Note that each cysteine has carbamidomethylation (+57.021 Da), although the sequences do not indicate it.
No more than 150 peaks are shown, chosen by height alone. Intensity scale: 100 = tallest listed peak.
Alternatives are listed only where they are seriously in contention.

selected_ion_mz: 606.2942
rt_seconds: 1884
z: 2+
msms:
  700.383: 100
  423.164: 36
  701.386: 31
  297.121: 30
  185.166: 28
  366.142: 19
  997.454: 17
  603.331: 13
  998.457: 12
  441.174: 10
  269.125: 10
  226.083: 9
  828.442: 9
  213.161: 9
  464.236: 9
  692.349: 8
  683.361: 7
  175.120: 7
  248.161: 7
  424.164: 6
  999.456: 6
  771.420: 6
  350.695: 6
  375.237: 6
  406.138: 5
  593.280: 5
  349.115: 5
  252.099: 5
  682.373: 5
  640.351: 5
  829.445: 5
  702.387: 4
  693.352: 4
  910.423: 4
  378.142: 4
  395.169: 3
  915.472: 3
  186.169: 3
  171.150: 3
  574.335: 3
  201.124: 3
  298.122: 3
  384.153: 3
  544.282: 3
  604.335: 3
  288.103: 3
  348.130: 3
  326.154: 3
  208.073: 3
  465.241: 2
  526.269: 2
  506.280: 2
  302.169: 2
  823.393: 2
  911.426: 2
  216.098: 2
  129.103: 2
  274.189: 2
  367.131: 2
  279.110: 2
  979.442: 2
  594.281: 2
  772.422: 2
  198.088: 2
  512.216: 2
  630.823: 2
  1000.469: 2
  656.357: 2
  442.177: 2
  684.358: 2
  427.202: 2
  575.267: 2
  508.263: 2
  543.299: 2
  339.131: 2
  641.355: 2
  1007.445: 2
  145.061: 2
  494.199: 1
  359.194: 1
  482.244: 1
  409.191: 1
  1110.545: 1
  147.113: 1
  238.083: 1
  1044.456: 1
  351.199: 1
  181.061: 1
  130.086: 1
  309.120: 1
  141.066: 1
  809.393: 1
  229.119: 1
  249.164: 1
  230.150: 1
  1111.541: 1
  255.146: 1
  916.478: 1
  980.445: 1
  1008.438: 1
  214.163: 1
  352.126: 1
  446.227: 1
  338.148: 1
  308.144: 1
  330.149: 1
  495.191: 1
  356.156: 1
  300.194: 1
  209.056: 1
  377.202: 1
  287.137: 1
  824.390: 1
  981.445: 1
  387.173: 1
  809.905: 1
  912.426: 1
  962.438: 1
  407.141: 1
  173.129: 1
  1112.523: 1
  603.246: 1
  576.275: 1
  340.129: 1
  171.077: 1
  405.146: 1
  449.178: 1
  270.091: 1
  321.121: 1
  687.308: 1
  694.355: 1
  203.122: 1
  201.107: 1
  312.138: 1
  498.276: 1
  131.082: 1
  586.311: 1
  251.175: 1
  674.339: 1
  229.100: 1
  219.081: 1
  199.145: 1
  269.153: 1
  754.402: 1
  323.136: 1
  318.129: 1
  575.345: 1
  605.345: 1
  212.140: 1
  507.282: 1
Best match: [Gln->pyro-Glu]-QNASGAPPMTVR (90%)
Error: -2.2 ppm
Explained intensity: 61%
Cleavages seen: 10 of 11
Measured neutral mass: 1210.574 Da
Stretches of unproven order: Q1-N2
Assignments: int. SG = 145.061; int. TV-28 = 173.129; y1 = 175.120; a2 = 198.088; int. PM-28 = 201.107; int. TV = 201.124; b2-18 = 208.073; b2-17 = 209.056; int. ASG = 216.098; b2 = 226.083; int. PM = 229.100; a3 = 269.125; y2 = 274.189; b3-18 = 279.110; int. ASGA = 287.137; b3 = 297.121; b3 iso1 = 298.122; int. PMT-18 = 312.138; int. PPM = 326.154; int. PMT = 330.149; y6(2+) = 350.695; y6(2+) iso1 = 351.199; a4 = 356.156; b4-18 = 366.142; y3 = 375.237; b4 = 384.153; b5-18 = 423.164; b5-18 iso1 = 424.164; int. PPMT = 427.202; b5 = 441.174; b5 iso1 = 442.177; b6-18 = 494.199; y4 = 506.280; y4 iso1 = 507.282; b6 = 512.216; int. PPMTV = 526.269; y5 = 603.331; y5 iso1 = 604.335; y6-18 = 682.373; y6-17 = 683.361; y6-17 iso1 = 684.358; y6 = 700.383; y6 iso1 = 701.386; y6 iso2 = 702.387; y7 = 771.420; y7 iso1 = 772.422; y8 = 828.442; y8 iso1 = 829.445; y9 = 915.472; y9 iso1 = 916.478

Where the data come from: Sampled organism(s): Homo sapiens. Fragmentation mode: HCD.